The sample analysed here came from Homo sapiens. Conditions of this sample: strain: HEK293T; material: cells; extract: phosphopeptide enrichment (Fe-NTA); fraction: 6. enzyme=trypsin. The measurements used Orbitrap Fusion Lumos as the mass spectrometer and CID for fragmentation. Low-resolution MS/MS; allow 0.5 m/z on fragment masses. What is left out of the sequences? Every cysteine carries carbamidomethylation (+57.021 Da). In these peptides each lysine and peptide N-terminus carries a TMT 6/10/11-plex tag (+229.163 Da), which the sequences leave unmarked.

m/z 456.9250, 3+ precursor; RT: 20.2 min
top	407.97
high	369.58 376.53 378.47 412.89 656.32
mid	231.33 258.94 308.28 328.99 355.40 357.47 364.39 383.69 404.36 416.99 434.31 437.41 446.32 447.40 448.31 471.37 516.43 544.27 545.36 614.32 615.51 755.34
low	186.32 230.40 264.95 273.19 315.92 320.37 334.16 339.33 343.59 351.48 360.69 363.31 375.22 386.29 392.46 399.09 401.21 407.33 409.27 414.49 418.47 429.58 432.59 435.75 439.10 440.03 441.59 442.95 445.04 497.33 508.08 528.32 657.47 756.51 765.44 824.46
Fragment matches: y1 +K 376.53, y3 +S(ph)A 614.32, y4(2+) +V 357.47, b2 +LQ 471.37, b3 +G 528.32, b4 +Q 656.32, b5 +V 755.34, b5(2+) 378.47, y3-98 516.43, y3-98(2+) 258.94, b5-18(2+) 369.58, b6-98(2+) 412.89, b7-98(2+) 448.31, b4+i 657.47, b5+i 756.51
Match: LQGQVS(ph)AK
Chance of being right: 99%
Modified residues: phosphorylation on S6 | Molecular formula: C51[13C]8H104N13[15N]2O19P | Precursor error: -3.5 ppm | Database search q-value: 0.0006 | From protein: Kinesin-like protein KIF20A (KIF20A, O95235) | Position in protein: 820-827 | Organism: Homo sapiens | Order not shown by the fragments: L1-Q2, S6-A7